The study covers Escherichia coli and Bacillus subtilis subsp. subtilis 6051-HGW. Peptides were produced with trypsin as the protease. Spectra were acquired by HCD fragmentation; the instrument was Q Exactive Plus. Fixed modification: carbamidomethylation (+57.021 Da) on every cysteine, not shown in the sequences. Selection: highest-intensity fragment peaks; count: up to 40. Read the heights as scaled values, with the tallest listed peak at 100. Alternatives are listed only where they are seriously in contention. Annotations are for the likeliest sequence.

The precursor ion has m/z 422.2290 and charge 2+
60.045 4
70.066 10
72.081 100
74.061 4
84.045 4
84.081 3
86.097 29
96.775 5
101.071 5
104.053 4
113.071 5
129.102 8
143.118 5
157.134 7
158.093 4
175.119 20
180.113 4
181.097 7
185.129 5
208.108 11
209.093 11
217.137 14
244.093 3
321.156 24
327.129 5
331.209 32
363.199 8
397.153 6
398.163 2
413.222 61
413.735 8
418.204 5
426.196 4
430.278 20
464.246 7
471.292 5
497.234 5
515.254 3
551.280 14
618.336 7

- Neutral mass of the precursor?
  842.443 Da, from (m/z − 1.00728) × 2.

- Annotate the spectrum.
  {"72.081": "imm(V)", "413.222": "parent-H2O^2+", "331.209": "y3", "175.119": "y1", "430.278": "y4", "209.093": "b2-NH3", "208.108": "b2-H2O", "70.066": "imm(P)", "618.336": "y6", "397.153": "b4-NH3", "101.071": "a1", "158.093": "y1-NH3", "84.045": "imm(Q-NH3)", "104.053": "imm(M)"}

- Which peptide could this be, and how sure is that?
  1. QPGMVGVR, probability 0.98

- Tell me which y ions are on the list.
  y1, y3, y4 and y6.